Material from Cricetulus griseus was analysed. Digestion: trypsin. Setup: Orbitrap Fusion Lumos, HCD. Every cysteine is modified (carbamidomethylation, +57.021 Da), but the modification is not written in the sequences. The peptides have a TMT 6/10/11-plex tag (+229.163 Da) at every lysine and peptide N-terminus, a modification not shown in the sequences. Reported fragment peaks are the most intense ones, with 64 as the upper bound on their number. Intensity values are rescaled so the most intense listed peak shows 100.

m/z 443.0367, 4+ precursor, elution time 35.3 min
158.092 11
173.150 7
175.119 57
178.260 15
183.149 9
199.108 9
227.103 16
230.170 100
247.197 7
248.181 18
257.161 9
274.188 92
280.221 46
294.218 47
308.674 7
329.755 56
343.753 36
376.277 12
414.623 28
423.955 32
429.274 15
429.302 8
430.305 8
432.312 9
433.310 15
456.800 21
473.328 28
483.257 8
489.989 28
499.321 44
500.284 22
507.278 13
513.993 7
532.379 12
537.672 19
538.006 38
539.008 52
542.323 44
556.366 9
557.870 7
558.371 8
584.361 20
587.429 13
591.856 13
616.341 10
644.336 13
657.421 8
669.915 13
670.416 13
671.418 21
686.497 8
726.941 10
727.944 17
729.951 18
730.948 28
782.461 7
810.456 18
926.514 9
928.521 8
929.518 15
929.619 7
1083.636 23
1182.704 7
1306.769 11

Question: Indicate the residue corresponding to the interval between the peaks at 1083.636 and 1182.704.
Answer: Gap of 99.068 observed, consistent with residue mass 99.068 for valine (V).

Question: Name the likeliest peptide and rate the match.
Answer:
#1 KVPEKPEVR	high, 99%

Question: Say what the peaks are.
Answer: y1-NH3 = 158.092, y1 = 175.119, intact tag = 230.170, y2-NH3 = 257.161, y2 = 274.188, b1 2+ = 294.218, b2 2+ = 343.753, b5 3+ = 423.955, y5 2+ = 429.274, b4 2+ = 456.800, y4-NH3 = 483.257, b7 3+ = 499.321, y4 = 500.284, y7 2+ = 542.323, internal PEK = 584.361, b1 = 587.429, y8 2+ = 591.856, b2 = 686.497, internal PEKPE = 810.456, y7 = 1083.636, y8 = 1182.704